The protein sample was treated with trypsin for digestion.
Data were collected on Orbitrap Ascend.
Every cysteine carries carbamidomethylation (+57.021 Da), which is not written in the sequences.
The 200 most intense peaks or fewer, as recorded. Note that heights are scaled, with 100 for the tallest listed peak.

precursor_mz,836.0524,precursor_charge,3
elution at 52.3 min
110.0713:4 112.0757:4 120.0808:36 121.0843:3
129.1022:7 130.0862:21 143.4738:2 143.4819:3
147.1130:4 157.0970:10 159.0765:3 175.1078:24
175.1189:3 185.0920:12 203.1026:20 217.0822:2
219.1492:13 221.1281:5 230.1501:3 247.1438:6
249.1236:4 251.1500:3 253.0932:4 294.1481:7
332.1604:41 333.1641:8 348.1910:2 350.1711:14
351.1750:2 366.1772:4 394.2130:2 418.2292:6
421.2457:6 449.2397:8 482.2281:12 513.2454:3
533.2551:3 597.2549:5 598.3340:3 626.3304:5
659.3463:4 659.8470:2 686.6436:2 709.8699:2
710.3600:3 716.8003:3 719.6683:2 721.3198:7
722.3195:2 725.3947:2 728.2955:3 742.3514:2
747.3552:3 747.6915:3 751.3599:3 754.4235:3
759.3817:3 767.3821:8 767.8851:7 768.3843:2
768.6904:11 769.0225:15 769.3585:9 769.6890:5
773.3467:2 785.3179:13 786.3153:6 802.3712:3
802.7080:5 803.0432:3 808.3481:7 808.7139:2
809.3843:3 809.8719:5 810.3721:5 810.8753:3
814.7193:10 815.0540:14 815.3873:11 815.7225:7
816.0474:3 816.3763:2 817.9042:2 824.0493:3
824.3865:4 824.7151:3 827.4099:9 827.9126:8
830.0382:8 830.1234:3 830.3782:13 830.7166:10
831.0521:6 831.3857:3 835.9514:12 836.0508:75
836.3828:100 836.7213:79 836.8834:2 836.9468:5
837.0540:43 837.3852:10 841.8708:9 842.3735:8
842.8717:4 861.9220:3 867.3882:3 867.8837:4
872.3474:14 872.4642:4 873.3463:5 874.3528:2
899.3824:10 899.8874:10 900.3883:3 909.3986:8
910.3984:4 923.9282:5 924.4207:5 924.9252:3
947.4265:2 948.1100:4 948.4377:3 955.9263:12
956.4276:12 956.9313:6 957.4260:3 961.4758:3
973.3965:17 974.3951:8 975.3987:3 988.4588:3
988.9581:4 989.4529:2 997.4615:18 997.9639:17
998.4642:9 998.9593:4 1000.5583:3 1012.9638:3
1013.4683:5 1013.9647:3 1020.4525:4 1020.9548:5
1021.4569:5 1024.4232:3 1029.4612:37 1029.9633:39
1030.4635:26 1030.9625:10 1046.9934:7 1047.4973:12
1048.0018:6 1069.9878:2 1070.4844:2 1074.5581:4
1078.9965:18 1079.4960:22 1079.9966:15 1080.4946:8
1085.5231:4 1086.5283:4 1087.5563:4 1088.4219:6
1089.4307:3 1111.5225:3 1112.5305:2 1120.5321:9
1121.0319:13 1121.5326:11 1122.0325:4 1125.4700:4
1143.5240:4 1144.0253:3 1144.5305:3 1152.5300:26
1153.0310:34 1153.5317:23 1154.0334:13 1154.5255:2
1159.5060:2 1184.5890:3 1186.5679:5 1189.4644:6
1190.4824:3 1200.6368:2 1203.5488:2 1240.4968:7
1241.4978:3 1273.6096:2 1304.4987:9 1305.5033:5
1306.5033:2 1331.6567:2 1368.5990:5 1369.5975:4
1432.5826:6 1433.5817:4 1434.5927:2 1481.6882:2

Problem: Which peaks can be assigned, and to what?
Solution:
prec+++ iso1: 836.3828
prec+++ iso2: 836.7213
prec+++: 836.0508
prec+++ iso3: 837.0540
b3-H2O: 332.1604
y18++ iso1: 1029.9633
y18++: 1029.4612
imm(F): 120.0808
y20++ iso1: 1153.0310
y20++: 1152.5300
y18++ iso2: 1030.4635
a2: 175.1078
y20++ iso2: 1153.5317
y19++ iso1: 1079.4960
y1-NH3: 130.0862
b2: 203.1026
y18-CH4SO++: 997.4615
y19++: 1078.9965
y18-CH4SO++ iso1: 997.9639
y9: 973.3965
y19++ iso2: 1079.9966
y20+++ iso1: 769.0225
b3: 350.1711
y8: 872.3474
prec-CH4SO+++ iso1: 815.0540
y20-CH4SO++ iso1: 1121.0319
y20++ iso3: 1154.0334
internal FV-CO: 219.1492
y7: 785.3179
y4: 482.2281
y19-CH4SO++ iso1: 1047.4973
y17++: 955.9263
b2-H2O: 185.0920
y17++ iso1: 956.4276
prec-CH4SO+++ iso2: 815.3873
y20-CH4SO++ iso2: 1121.5326
y20+++: 768.6904
y18++ iso3: 1030.9625
y16++ iso1: 899.8874
prec-CH4SO+++: 814.7193
y16++: 899.3824
y18-CH4SO++ iso2: 998.4642
y20-CH4SO++: 1120.5321
y12: 1304.4987
y15++: 841.8708
y20+++ iso2: 769.3585
b13++: 767.3821
y9-CH4SO: 909.3986
b4: 449.2397
y15++ iso1: 842.3735
y19++ iso3: 1080.4946
b3-H2O iso1: 333.1641
y9 iso1: 974.3951
y19-CH4SO++: 1046.9934
prec-CH4SO+++ iso3: 815.7225
y8-CH4SO: 808.3481
y1-H2O: 129.1022
y12-CH4SO: 1240.4968
b13++ iso1: 767.8851
y7-CH4SO: 721.3198
y2: 294.1481
internal FV: 247.1438
y17++ iso2: 956.9313
y19-CH4SO++ iso2: 1048.0018
y13: 1432.5826
y4-CH4SO: 418.2292
y11: 1189.4644
y10: 1088.4219
y7 iso1: 786.3153
a4: 421.2457
y20+++ iso3: 769.6890
y21+++ iso1: 802.7080
y15-CH4SO++ iso1: 810.3721
y5: 597.2549
y15-CH4SO++: 809.8719
b18++ iso1: 1013.4683
y18-H2O++ iso2: 1021.4569
y17-CH4SO++: 923.9282
y12 iso1: 1305.5033
y8 iso1: 873.3463
y18-H2O++ iso1: 1020.9548
internal TF-CO: 221.1281
y13-CH4SO: 1368.5990
internal LDH: 366.1772
y20-H2O++: 1143.5240
y18-H2O++: 1020.4525
b9: 1074.5581
y20-CH4SO++ iso3: 1122.0325
b11++: 659.3463
y13 iso1: 1433.5817
imm(H): 110.0713
y18-CH4SO++ iso3: 998.9593
y13-CH4SO iso1: 1369.5975
y16-CH4SO++ iso1: 867.8837
y15++ iso2: 842.8717
internal DH: 253.0932
y9-CH4SO iso1: 910.3984
y11-CH4SO: 1125.4700
y1: 147.1130
internal TF: 249.1236
y10-CH4SO: 1024.4232
y21+++: 802.3712
y17++ iso3: 957.4260
y20-H2O++ iso2: 1144.5305
y20-H2O++ iso1: 1144.0253
y12-CH4SO iso1: 1241.4978
y16-CH4SO++: 867.3882
internal HL: 251.1500
y13++: 716.8003
y5-CH4SO: 533.2551
b18++ iso2: 1013.9647
y10 iso1: 1089.4307
y16++ iso2: 900.3883
internal FLDH: 513.2454
y15-CH4SO++ iso2: 810.8753
y9 iso2: 975.3987
y6: 728.2955
y21+++ iso2: 803.0432
b18++: 1012.9638
imm(F) iso1: 121.0843
y2-CH4SO: 230.1501
b8: 961.4758
y14-CH4SO: 1481.6882
y19-H2O++ iso1: 1070.4844
b11++ iso1: 659.8470
y8 iso2: 874.3528
b13++ iso2: 768.3843
y14++: 773.3467
internal FVF: 394.2130
y19-H2O++: 1069.9878
y7-CH4SO iso1: 722.3195
y13 iso2: 1434.5927
y12 iso2: 1306.5033
internal TFV: 348.1910
y19+++: 719.6683
b3 iso1: 351.1750
internal DT: 217.0822
b14++: 817.9042
b12++: 709.8699

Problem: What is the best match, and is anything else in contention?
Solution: TTFVFLDHLKDTDTSGMDSTM[Oxidation]K
How sure: firm, 99%